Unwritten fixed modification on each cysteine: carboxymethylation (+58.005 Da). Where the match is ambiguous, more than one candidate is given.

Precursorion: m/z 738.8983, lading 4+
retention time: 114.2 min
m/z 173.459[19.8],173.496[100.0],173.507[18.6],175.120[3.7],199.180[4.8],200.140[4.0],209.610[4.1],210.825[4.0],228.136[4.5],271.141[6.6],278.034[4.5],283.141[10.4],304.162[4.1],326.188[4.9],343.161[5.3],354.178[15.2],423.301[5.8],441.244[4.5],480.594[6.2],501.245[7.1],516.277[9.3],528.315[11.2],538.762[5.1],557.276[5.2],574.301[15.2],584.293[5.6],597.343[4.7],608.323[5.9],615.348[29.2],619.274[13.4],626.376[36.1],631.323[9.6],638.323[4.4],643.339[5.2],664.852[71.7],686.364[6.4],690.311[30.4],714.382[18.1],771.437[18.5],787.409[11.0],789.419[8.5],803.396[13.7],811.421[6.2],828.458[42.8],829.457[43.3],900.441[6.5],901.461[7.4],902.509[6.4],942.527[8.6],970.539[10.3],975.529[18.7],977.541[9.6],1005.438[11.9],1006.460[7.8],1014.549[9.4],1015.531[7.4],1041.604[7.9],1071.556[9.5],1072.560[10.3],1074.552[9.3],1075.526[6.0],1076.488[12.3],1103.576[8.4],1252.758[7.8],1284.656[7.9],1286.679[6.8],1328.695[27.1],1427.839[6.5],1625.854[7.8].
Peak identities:
664.85	y16²⁺
829.46	y10+i
828.46	y10
615.35	y7
1328.70	y16
975.53	y11
771.44	y9
714.38	y17²⁺
354.18	internal PGAGA
574.30	b6
528.32	y6
787.41	b9
283.14	internal PGAG
1072.56	b13+i
631.32	b7
1071.56	b13
1014.55	b12
1103.58	y13
1284.66	b16
901.46	b11
501.25	internal PGAGAF
271.14	b3
811.42	y10-NH3
557.28	b6-NH3
597.34	y7-H2O
228.14	internal GGL
200.14	y2-H2O
Possible sequences:
#1 AAQFGVGGVGGLGVGGLGAVPGAGAFGGVSPAAAAK (0.90)
PTMs: none
Elemental formula: C132H210N38O39
Matched intensity: 48%
Bond coverage: 16 of 35
Neutral mass: 2951.564 Da

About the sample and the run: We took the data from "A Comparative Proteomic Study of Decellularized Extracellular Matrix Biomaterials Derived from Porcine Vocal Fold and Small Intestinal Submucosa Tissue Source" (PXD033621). The sample was prepared from Sus scrofa. Experimental condition: material: vocal fold; treatment: native (not decellularized). Proteins were digested with trypsin. Instrument | Orbitrap Fusion.